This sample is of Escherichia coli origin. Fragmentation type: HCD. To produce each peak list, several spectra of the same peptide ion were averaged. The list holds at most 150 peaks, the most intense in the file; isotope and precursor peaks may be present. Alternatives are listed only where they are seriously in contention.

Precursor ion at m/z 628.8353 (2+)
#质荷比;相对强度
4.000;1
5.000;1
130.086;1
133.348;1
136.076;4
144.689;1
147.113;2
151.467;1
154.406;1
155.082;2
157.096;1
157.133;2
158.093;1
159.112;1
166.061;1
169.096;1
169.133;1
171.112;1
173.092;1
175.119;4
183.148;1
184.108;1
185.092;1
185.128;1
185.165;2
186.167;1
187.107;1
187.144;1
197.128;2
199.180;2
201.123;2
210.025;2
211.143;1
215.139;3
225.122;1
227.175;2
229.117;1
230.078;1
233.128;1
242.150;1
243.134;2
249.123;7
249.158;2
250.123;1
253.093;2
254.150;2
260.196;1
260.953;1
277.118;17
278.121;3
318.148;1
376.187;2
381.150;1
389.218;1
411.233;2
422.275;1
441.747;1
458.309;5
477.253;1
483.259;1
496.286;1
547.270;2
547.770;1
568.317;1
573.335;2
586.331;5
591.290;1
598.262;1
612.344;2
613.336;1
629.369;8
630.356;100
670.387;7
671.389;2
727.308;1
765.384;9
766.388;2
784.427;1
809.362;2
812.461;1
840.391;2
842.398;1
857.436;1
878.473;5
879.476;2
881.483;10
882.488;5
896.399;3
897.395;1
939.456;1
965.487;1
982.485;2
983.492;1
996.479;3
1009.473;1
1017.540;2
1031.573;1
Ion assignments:
y1 +R 175.119
y4 +GLL 458.309
y5 +N[Deamidated] 573.335
y6 +P 670.387
y7 +N 784.427
y8 +P 881.483
b2 +FE 277.118
b3 +V 376.187
y1-NH3 158.093
a2 249.123
a2 13C 250.123
b2 13C 278.121
y6 13C 671.389
y8 13C 882.488
Leading candidate: FEVPNPN[Deamidated]GLLR, 99%
Elemental formula: C57H89N15O17
Share of listed intensity explained: 23%
From protein: Macrolide export protein MacA (macA, P75830)
Protein positions: 279-289
Residues the ladder does not order: F1-E2, G8-L10